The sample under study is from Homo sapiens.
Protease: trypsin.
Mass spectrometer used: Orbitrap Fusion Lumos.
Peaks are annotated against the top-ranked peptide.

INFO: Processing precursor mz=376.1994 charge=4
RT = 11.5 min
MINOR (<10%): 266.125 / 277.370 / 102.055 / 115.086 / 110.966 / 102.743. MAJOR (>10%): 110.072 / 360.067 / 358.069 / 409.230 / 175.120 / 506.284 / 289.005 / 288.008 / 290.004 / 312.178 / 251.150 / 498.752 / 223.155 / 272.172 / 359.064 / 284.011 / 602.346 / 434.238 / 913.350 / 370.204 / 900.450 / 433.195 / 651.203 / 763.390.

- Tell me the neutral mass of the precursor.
  It comes to 1500.768 Da, via (m/z − 1.00728) × 4.

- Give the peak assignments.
  102.055 imm(E); 110.072 imm(H); 175.120 y1; 223.155 a2; 251.150 b2; 266.125 int HQ; 312.178 y2; 370.204 b6 2+; 409.230 y3; 434.238 b7 2+; 498.752 b8 2+; 506.284 y4; 602.346 b5; 763.390 y6; 900.450 y7

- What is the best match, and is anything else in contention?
  HLITHHQEPPHR
Estimated confidence: near certain, 99%

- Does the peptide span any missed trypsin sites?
  There are none.

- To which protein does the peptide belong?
  Cilia- and flagella-associated protein 107 (CFAP107, Q8N1D5), residues 81 to 92.

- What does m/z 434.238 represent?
  m/z 434.238 is assigned as b7 2+, that is, the first 7 residues (HLITHHQ), charge 2+.

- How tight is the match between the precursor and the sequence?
  From the calculated m/z, 376.1997, an error of -0.9 ppm follows.